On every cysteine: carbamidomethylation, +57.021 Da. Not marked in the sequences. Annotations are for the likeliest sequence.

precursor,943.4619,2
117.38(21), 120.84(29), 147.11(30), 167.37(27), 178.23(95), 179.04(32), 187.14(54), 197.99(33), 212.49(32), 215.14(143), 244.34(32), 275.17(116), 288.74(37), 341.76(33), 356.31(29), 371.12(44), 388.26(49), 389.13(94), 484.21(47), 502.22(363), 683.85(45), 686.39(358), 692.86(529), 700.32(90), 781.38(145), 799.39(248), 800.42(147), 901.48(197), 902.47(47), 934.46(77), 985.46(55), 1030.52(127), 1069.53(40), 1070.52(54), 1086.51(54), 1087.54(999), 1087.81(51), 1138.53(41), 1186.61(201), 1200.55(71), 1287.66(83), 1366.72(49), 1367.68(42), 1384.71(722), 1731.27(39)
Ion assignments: y1 = 147.11, a2 = 187.14, b2 = 215.14, y2 = 275.17, y3 = 388.26, internal TDGD = 389.13, b5-H2O = 484.21, b5 = 502.22, y13-H2O^2 = 683.85, y6 = 686.39, y13^2 = 692.86, b7 = 700.32, b8-H2O = 781.38, b8 = 799.39, y7 = 800.42, y8 = 901.48, parent-H2O^2 = 934.46, b10 = 985.46, y9 = 1030.52, y10-H2O = 1069.53, y10-NH3 = 1070.52, b11 = 1086.51, y10 = 1087.54, y11 = 1186.61, b12 = 1200.55, y12 = 1287.66, y13-H2O = 1366.72, y13-NH3 = 1367.68, y13 = 1384.71
Best match: LTDGDPTVGETNPSNIQK [high, 99%]
Modifications: none
Elemental formula: C78H128N22O32
Calculated mass: 1884.9065 Da
Intensity explained: 89%
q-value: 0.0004
Measured neutral mass: 1884.909 Da
Order not fixed by the main ion series: L1-T2, D3-D5, P13-N15

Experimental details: Peptides were produced with trypsin as the protease. MS2 spectra: HCD, acquired on Orbitrap Fusion Lumos.